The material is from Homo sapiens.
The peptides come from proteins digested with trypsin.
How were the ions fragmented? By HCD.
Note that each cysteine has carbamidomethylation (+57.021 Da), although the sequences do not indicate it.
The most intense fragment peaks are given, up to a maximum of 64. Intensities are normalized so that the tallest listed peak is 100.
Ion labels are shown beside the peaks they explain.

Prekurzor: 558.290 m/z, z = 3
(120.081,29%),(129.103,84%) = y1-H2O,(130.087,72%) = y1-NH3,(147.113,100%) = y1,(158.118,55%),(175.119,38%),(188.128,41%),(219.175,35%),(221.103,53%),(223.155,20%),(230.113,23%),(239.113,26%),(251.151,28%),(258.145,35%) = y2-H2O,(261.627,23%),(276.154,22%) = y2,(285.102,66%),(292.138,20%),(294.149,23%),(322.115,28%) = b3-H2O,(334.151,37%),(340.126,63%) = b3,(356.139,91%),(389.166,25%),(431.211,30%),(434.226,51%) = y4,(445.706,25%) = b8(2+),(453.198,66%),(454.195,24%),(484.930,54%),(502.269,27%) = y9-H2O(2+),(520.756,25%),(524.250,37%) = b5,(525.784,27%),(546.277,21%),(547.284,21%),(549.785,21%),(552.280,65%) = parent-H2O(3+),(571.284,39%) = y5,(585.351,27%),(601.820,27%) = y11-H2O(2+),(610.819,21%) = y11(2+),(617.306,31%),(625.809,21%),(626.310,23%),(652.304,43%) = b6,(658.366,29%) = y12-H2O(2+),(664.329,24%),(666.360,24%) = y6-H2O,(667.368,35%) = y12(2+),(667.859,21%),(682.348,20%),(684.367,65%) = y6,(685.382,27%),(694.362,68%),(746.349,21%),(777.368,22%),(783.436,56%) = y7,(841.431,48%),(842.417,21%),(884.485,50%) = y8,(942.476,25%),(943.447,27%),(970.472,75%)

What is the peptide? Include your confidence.
DSHLAQHTVIHTGEK
Est. probability: 90%